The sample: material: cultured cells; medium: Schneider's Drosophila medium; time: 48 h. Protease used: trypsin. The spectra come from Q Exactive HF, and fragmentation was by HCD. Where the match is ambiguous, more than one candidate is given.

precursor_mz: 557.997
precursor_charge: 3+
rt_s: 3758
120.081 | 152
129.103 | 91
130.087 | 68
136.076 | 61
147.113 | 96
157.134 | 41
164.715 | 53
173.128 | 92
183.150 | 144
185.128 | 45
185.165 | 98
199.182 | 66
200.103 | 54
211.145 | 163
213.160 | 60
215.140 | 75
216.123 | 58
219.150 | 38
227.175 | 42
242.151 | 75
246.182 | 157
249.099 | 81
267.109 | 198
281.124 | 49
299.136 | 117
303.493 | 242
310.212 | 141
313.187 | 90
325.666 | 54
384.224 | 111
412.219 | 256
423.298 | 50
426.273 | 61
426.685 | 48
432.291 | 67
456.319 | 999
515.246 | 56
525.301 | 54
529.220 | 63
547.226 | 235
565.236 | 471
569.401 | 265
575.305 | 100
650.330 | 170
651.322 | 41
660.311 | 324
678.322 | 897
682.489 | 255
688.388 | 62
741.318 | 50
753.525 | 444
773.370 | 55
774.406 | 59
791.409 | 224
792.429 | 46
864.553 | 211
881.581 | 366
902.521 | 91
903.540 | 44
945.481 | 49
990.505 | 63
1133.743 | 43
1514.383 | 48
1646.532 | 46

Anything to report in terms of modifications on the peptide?
No, there is none to report.

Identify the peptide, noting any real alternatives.
EHPSNILQALLPLVK
Chance of being right: 99%

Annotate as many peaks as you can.
129.10 is y1-H2O; 130.09 is y1-NH3; 147.11 is y1; 157.13 is internal AL-CO; 183.15 is internal LP-CO; 185.13 is internal AL; 185.17 is internal LV-CO; 199.18 is internal IL-CO; 200.10 is internal QA; 211.15 is internal LP; 213.16 is internal LV; 227.18 is internal IL; 242.15 is internal LQ; 246.18 is y2; 249.10 is b2-H2O; 267.11 is b2; 281.12 is internal PSN-H2O; 299.14 is internal PSN; 310.21 is internal PLV; 313.19 is internal LQA; 412.22 is internal PSNI; 423.30 is internal LPLV; 426.27 is internal ILQA; 456.32 is y4; 525.30 is internal PSNIL; 547.23 is b5-H2O; 565.24 is b5; 569.40 is y5; 650.33 is a6; 660.31 is b6-H2O; 678.32 is b6; 682.49 is y6; 753.53 is y7; 791.41 is b7; 864.55 is y8-NH3; 881.58 is y8; 990.51 is b9

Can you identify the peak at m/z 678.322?
What appears at m/z 678.322 is b6, namely the first 6 residues (EHPSNI), charge 1+.

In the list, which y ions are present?
y1, y2, y4, y5, y6, y7 and y8.

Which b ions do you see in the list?
b2, b5, b6, b7 and b9.

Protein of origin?
tRNA (adenine(58)-N(1))-methyltransferase non-catalytic subunit TRM6 (Trmt6, Q8MS69), residues 362 to 376.